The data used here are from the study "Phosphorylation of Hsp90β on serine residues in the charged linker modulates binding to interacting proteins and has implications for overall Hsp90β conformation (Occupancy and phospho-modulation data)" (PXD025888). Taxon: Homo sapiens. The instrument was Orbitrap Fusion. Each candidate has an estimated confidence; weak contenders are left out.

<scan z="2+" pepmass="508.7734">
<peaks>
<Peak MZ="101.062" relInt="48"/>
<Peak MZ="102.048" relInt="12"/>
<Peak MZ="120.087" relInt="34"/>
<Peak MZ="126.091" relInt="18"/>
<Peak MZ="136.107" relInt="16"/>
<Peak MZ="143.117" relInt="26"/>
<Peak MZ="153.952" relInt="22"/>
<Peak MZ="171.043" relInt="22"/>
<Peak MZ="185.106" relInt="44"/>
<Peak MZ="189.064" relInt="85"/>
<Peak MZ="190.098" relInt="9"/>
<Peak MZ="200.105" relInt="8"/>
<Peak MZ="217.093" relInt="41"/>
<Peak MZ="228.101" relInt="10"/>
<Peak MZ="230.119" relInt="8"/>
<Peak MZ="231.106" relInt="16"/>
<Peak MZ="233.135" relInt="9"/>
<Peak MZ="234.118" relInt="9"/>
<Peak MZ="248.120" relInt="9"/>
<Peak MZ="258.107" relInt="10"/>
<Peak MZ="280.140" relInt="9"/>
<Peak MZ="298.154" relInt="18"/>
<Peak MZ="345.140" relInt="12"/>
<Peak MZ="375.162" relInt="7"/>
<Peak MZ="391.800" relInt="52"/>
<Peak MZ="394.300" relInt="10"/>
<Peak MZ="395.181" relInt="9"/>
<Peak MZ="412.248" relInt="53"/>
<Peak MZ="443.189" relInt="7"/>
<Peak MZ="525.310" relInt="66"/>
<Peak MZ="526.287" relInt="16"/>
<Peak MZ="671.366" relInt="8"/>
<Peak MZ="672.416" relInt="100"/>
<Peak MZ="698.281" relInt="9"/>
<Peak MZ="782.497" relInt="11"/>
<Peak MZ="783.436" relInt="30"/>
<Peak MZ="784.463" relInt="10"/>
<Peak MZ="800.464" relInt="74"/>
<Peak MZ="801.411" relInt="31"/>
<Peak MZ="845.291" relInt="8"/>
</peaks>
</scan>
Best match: no peptide assigned